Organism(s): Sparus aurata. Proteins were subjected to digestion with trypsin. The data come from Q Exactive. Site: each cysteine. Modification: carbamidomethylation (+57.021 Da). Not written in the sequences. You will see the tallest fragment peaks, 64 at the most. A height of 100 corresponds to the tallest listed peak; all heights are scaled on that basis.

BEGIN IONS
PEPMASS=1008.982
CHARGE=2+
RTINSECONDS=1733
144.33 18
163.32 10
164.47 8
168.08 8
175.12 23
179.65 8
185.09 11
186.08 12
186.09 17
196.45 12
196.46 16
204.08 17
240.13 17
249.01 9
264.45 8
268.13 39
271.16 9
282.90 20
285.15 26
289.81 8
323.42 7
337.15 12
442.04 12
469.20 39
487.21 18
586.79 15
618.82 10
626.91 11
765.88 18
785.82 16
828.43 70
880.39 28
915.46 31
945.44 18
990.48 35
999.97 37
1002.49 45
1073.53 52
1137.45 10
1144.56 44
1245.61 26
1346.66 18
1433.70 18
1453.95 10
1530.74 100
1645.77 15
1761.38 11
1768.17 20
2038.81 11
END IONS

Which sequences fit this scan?
QGVSDPSTTAASSPSAQAAQR (very strong, 99%)

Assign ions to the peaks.
168.08: b2-H2O
175.12: y1
185.09: internal PS
186.09: b2
268.13: b3-NH3
285.15: b3
469.20: b5-H2O
487.21: b5
765.88: y16^2
828.43: y8
915.46: y9
999.97: precursor-H2O^2
1002.49: y10
1073.53: y11
1144.56: y12
1245.61: y13
1346.66: y14
1433.70: y15
1530.74: y16
1645.77: y17

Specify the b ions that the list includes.
b2, b3 and b5.

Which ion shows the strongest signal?
The peak at m/z 1530.74 is y16: the last 16 residues (PSTTAASSPSAQAAQR), charge 1+.

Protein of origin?
Rho GTPase activating protein 4a (ARHGAP4, A0A671XW80), residues 854 to 874.

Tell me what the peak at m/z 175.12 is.
You are looking at y1 at m/z 175.12, which corresponds to the last residue (R), charge 1+.